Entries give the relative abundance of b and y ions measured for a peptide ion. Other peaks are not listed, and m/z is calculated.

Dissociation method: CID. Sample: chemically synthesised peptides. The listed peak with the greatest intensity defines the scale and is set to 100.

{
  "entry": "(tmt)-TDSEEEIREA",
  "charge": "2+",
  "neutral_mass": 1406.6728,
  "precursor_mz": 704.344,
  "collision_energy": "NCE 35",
  "m_z": [331.218,375.199,446.245,488.283,533.277,595.299,617.325,659.820,662.319,746.368,791.362,875.411,920.405,962.443,1033.489,1077.469],
  "int": [5,3,52,83,6,29,17,13,25,19,36,4,100,57,15,10],
  "ann": ["b1","y3","b2","y4","b3","b8^2","y5","b9^2","b4","y6","b5","y7","b6","y8","b7","y9"]
}

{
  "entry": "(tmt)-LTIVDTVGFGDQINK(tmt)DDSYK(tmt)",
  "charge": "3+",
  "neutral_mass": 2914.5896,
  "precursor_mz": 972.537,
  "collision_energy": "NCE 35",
  "m_z": [343.254,376.276,444.302,539.339,557.386,607.345,626.371,656.454,664.367,720.909,741.398,771.481,784.938,842.451,856.425,870.962,872.529,944.496,1022.541,1028.619,1030.593,1073.065,1088.107,1130.578,1145.620,1175.687,1180.113,1189.136,1213.683,1232.709,1236.655,1270.668,1287.179,1327.726,1347.736,1440.810,1475.794,1568.868,1588.878,1702.921,1740.917,1887.985,1945.007],
  "int": [11,10,16,9,21,3,78,21,13,9,36,75,92,16,18,29,32,33,18,14,15,100,46,27,95,14,43,5,5,5,8,3,55,12,41,3,4,2,3,2,2,1,4],
  "ann": ["b1","y1","b2","y2","b3","y6^2","y3","b4","y7^2","y8^2","y4","b5","y9^2","y10^2","y5","y11^2","b6","y12^2","y14^2","b8","b15^2","y15^2","b16^2","y16^2","b17^2","b9","y17^2","b18^2","y6","b10","y18^2","b19^2","y19^2","y7","b11","y8","b12","y9","b13","b14","y11","y12","y13"]
}

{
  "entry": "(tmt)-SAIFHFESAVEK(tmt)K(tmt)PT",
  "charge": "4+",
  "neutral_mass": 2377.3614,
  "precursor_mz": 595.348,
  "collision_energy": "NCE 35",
  "m_z": [217.118,388.239,393.229,439.943,466.321,466.763,501.323,531.284,531.980,574.376,574.801,577.666,580.376,602.338,610.319,615.895,626.689,648.392,659.853,664.384,721.424,724.375,753.775,785.451,797.466,865.996,939.530],
  "int": [1,4,49,2,12,26,14,37,20,28,27,30,45,2,3,13,2,59,64,1,5,81,2,12,100,5,2],
  "ann": ["y2","b2","b5^2","y8^3","y4^2","b6^2","b3","b7^2","y10^3","y3","b8^2","y11^3","y6^2","b12^3","b9^2","y7^2","y12^3","b4","b10^2","y13^3","b13^3","b11^2","b14^3","b5","y10^2","y11^2","y12^2"]
}

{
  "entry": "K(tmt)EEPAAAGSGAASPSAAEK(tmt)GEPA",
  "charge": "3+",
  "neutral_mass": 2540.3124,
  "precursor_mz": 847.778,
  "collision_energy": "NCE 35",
  "m_z": [492.272,535.788,564.298,593.319,599.817,616.350,635.335,636.835,672.354,678.852,707.872,727.378,730.430,736.383,770.894,779.899,784.440,806.412,808.410,855.477,859.472,906.452,914.966,926.514,930.509,1001.547,1070.568,1085.081,1088.578,1113.592,1127.589,1178.113,1185.631,1198.627,1269.664,1272.663,1356.696],
  "int": [1,1,2,5,13,1,25,5,1,46,1,1,4,1,4,24,3,5,3,1,3,4,1,2,2,2,1,5,1,3,1,100,12,2,2,4,3],
  "ann": ["b8^2","b9^2","b10^2","y10^2","b11^2","b3","b12^2","y11^2","y12^2","b13^2","y13^2","b14^2","y5","y14^2","b15^2","y15^2","b5","b16^2","y16^2","b6","y6","b18^2","y19^2","b7","y7","y8","b9","b19^2","y9","b20^2","b10","b21^2","y10","b11","b12","y11","b13"]
}

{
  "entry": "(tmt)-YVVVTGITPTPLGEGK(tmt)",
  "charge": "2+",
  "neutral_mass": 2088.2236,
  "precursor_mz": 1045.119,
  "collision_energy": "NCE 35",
  "m_z": [376.276,393.234,433.297,492.302,562.340,564.827,591.370,619.361,690.439,732.445,791.486,829.498,848.508,849.006,930.546,961.592,1027.599,1062.640,1128.646,1241.730,1260.740,1298.752,1399.799,1470.877,1498.868,1597.936,1656.941,1697.005],
  "int": [5,20,15,38,2,2,59,14,60,1,41,48,47,17,9,74,100,48,87,17,8,45,44,2,22,17,5,7],
  "ann": ["y1","b1","y2","b2","y3","y9^2","b3","y4","b4","y5","b5","y6","b6","y15^2","y7","b7","y8","b8","y9","y10","b10","y11","y12","b12","y13","y14","b14","y15"]
}

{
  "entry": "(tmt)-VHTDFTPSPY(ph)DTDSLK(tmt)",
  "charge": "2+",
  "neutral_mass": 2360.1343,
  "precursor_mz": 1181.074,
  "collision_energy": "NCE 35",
  "m_z": [376.276,466.298,489.360,557.790,567.345,576.392,624.292,682.372,691.419,785.345,792.466,829.441,835.869,840.392,893.382,897.905,907.493,930.488,936.898,948.429,993.440,1016.959,1027.541,1114.573,1150.523,1247.576,1334.608,1431.661,1454.656,1532.708,1569.682,1679.777,1785.757,1794.804,1872.789,1895.851,1985.873],
  "int": [28,10,6,1,3,70,1,100,8,5,58,47,5,6,1,7,9,61,3,2,11,16,9,44,31,42,28,89,5,19,32,49,35,5,3,6,7],
  "ann": ["y1","b2","y2","b8^2","b3","y3","y8^2","b4","y4","b11^2","y5","b5","b12^2","y12^2","b13^2","y13^2","y6","b6","b14^2","y14^2","b15^2","y15^2","b7","b8","y7","y8","y9","y10","b10","y11","b11","y12","b13","y13","b14","y14","b15"]
}

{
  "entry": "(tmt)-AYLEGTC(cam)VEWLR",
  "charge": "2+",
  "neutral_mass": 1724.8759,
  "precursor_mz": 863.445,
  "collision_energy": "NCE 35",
  "m_z": [288.203,301.207,431.716,464.271,474.282,575.271,577.355,603.325,702.393,706.397,763.419,864.466,963.472,1020.493,1024.497,1123.566,1149.536,1252.608,1262.620,1425.683,1438.687,1551.771],
  "int": [3,20,1,35,28,1,31,6,8,61,14,2,11,100,18,19,56,68,42,52,12,12],
  "ann": ["y2","b1","y6^2","b2","y3","y9^2","b3","y4","y5","b4","b5","b6","y7","y8","b7","b8","y9","b9","y10","y11","b10","b11"]
}

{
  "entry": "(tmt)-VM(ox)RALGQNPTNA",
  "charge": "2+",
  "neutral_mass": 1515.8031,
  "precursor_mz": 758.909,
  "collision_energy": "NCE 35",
  "m_z": [402.198,516.241,558.313,606.840,657.364,701.321,714.385,816.496,1001.576,1115.619],
  "int": [25,8,25,8,33,8,100,17,17,25],
  "ann": ["y4","y5","b8^2","b9^2","b10^2","y7","b11^2","b5","b7","b8"]
}

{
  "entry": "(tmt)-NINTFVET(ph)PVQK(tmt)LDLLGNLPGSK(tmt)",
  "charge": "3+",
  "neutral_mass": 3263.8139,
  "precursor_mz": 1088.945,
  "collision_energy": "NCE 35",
  "m_z": [344.213,376.276,457.297,463.308,520.329,571.340,617.382,672.388,730.466,819.456,844.509,857.037,901.530,918.525,921.067,955.513,970.601,1012.055,1014.615,1019.127,1047.567,1069.569,1109.634,1126.111,1127.699,1174.156,1182.653,1211.163,1223.690,1228.581,1242.725,1268.185,1297.224,1324.727,1325.634,1347.748,1355.810,1373.253,1401.764,1404.769,1424.702,1461.311,1552.761,1713.068],
  "int": [3,6,5,3,2,6,54,7,10,13,7,14,33,16,9,9,2,17,14,100,18,22,3,11,32,3,19,7,4,3,10,8,2,34,10,3,13,2,2,5,3,3,3,1],
  "ann": ["b1","y1","b2","y2","y3","b3","y4","b4","y5","b5","y6","y12^2","y7","b6","y13^2","b12^2","y14^2","b13^2","y8","y15^2","b7","b14^2","y16^2","b15^2","y9","y17^2","b16^2","b17^2","y18^2","b8","y10","b18^2","y19^2","b19^2","b9","y20^2","y11","b20^2","b21^2","y21^2","b10","y22^2","b11","y12"]
}